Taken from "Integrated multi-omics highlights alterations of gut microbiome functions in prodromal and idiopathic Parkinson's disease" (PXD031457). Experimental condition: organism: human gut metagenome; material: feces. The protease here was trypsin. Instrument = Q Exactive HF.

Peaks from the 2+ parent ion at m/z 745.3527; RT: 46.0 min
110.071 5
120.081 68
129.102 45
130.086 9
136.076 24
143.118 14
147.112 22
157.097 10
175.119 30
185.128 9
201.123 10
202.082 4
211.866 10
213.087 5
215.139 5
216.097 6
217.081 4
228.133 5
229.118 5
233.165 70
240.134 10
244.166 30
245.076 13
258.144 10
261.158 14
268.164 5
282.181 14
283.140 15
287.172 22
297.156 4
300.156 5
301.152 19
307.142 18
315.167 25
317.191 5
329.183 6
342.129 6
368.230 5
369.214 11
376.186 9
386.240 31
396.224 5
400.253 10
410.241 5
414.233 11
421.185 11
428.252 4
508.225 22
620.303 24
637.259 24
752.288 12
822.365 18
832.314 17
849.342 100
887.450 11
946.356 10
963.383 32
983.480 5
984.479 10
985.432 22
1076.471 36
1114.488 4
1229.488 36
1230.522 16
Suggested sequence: VGSGILNPDESNC(+57.02)K
Probability: 99%
PTMs: carbamidomethylation on C13 | Molecular formula: C60H100N18O24S | Calculated monoisotopic mass: 1488.6879 Da | Mass error: +2.0 ppm | Share of listed intensity explained: 47% | Bonds covered: 11 of 13 | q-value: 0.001 | Neutral mass: 1488.691 Da
Labelled peaks: 129.102 is a2; 130.086 is y1-NH3; 147.112 is y1; 157.097 is b2; 202.082 is GSG internal; 240.134 is SGI-H2O internal; 258.144 is SGI internal; 283.140 is b4-H2O; 301.152 is b4; 307.142 is y2; 315.167 is GSGI internal; 342.129 is PDE internal; 386.240 is a5; 396.224 is b5-H2O; 414.233 is b5; 421.185 is y3; 508.225 is y4; 637.259 is y5; 752.288 is y6; 832.314 is y7-NH3; 849.342 is y7; 946.356 is y8-NH3; 963.383 is y8; 1076.471 is y9